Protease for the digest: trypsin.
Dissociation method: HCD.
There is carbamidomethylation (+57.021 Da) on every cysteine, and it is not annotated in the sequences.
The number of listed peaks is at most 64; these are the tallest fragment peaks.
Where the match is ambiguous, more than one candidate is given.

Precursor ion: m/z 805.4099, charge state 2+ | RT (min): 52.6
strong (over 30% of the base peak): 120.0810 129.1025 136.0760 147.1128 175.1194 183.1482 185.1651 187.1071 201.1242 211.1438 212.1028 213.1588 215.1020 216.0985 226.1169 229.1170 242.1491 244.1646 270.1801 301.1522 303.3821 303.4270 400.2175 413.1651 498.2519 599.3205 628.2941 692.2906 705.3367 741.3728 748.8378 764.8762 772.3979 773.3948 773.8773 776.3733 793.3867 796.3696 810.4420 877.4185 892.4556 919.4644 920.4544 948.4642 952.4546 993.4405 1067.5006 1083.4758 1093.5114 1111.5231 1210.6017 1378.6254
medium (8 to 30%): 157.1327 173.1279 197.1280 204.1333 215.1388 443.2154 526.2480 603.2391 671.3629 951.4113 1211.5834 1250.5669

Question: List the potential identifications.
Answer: GTAAVVYATAEEASAAK
Confidence in the match: firm

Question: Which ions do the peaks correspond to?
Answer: [(147.11, "y1"), (705.34, "y7"), (776.37, "y8"), (877.42, "y9"), (948.46, "y10"), (1111.52, "y11"), (1210.60, "y12"), (301.15, "b4"), (400.22, "b5"), (129.10, "y1-H2O"), (201.12, "y2-NH3"), (1093.51, "y11-H2O"), (212.10, "b3-H2O"), (242.15, "int AAV"), (270.18, "int AVV"), (136.08, "Imm-Y")]

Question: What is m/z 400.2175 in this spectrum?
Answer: The ion observed at m/z 400.2175 is b5. It represents the first 5 residues (GTAAV), charge 1+.